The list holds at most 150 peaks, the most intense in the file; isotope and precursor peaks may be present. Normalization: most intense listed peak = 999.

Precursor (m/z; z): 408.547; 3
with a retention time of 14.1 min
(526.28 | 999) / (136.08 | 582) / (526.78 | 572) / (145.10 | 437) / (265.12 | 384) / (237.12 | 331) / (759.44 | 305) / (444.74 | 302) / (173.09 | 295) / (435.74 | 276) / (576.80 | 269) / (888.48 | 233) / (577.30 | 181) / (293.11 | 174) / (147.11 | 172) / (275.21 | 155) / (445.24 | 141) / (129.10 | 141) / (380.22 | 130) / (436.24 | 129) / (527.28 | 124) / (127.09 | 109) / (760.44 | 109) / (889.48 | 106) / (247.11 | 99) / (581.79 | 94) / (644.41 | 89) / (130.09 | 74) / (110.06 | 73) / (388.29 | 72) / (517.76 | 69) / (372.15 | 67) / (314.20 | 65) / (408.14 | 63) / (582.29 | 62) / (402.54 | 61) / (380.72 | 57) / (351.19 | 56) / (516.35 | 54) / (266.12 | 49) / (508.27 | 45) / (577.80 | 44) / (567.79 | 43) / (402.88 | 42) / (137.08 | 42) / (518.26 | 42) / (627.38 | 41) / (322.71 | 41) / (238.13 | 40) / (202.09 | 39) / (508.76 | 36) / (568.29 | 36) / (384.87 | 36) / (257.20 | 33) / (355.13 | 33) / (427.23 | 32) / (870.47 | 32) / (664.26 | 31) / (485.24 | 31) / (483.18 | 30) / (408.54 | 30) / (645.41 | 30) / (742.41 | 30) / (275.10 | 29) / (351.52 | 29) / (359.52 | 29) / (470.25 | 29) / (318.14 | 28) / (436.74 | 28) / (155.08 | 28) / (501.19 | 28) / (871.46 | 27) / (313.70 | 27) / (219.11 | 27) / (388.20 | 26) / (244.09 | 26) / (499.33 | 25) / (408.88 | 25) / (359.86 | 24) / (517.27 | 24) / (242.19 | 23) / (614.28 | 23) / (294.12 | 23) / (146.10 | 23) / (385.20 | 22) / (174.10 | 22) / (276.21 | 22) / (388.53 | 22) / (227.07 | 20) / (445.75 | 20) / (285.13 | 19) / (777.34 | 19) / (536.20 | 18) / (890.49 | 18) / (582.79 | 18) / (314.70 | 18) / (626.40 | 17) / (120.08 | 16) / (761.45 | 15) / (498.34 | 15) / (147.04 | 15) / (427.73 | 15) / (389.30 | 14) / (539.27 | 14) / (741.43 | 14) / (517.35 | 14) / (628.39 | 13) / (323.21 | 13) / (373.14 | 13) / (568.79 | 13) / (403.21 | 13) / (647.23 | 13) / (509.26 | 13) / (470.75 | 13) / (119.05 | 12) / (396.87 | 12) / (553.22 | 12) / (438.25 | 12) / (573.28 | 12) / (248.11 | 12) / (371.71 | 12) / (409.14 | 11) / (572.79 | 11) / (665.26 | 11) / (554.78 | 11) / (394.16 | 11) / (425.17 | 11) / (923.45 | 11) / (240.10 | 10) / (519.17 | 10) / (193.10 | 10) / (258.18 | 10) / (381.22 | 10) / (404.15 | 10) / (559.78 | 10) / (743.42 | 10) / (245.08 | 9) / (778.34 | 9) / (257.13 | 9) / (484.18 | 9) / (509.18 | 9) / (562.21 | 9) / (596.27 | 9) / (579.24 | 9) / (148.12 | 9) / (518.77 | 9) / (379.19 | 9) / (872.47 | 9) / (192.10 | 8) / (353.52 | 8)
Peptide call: ATYEDQQIKK
Match probability: 0.99
Modified residues: none
Cleavages seen: 9 of 9
Precursor neutral mass: 1222.619 Da
Identified fragments: 129.10 [y1-H2O], 130.09 [y1-NH3], 136.08 [imm(Y)], 137.08 [imm(Y) isotope], 145.10 [a2], 146.10 [a2 isotope], 147.11 [y1], 148.12 [y1 isotope], 155.08 [b2-H2O], 173.09 [b2], 174.10 [b2 isotope], 227.07 [int. ED-H2O], 237.12 [int. TY-CO], 238.13 [int. TY-CO isotope], 242.19 [int. IK], 244.09 [int. DQ], 245.08 [int. ED], 247.11 [int. TY-H2O], 248.11 [int. TY-H2O isotope], 257.13 [int. QQ], 257.20 [y2-H2O], 258.18 [y2-NH3], 265.12 [int. TY], 266.12 [int. TY isotope], 275.10 [int. YE-H2O], 275.21 [y2], 276.21 [y2 isotope], 293.11 [int. YE], 294.12 [int. YE isotope], 314.20 [y5-NH3++], 314.70 [y5-NH3++ isotope], 318.14 [b3-H2O], 322.71 [y5++], 323.21 [y5++ isotope], 351.19 [y8+++], 351.52 [y8+++ isotope], 371.71 [y6-NH3++], 372.15 [int. DQQ], 380.22 [y6++], 380.72 [y6++ isotope], 384.87 [y9+++], 385.20 [y9+++ isotope], 388.29 [y3], 389.30 [y3 isotope], 394.16 [int. TYE], 402.54 [precursor-H2O+++], 402.88 [precursor-H2O+++ isotope], 403.21 [precursor-H2O+++ 2nd isotope], 408.14 [int. YED], 408.54 [precursor+++], 408.88 [precursor+++ isotope], 409.14 [int. YED isotope], 435.74 [y7-H2O++], 436.24 [y7-H2O++ isotope], 436.74 [y7-H2O++ 2nd isotope], 444.74 [y7++], 445.24 [y7++ isotope], 445.75 [y7++ 2nd isotope], 485.24 [int. DQQI], 499.33 [y4-NH3], 501.19 [int. EDQQ], 509.18 [int. TYED], 516.35 [y4], 517.27 [y8-H2O++], 517.35 [y4 isotope], 517.76 [y8-NH3++], 518.26 [y8-NH3++ isotope], 518.77 [y8-NH3++ 2nd isotope], 526.28 [y8++], 526.78 [y8++ isotope], 527.28 [y8++ 2nd isotope], 536.20 [int. YEDQ], 539.27 [b9++], 562.21 [b5-H2O], 567.79 [y9-H2O++], 568.29 [y9-H2O++ isotope], 568.79 [y9-H2O++ 2nd isotope], 576.80 [y9++], 577.30 [y9++ isotope], 577.80 [y9++ 2nd isotope], 627.38 [y5-NH3], 628.39 [y5-NH3 isotope], 644.41 [y5], 645.41 [y5 isotope], 741.43 [y6-H2O], 742.41 [y6-NH3], 743.42 [y6-NH3 isotope], 759.44 [y6], 760.44 [y6 isotope], 761.45 [y6 2nd isotope], 870.47 [y7-H2O], 888.48 [y7], 889.48 [y7 isotope], 890.49 [y7 2nd isotope]

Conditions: Conditions of this sample: run type: standard. Fragmentation by HCD. Sample: chemically synthesised peptides.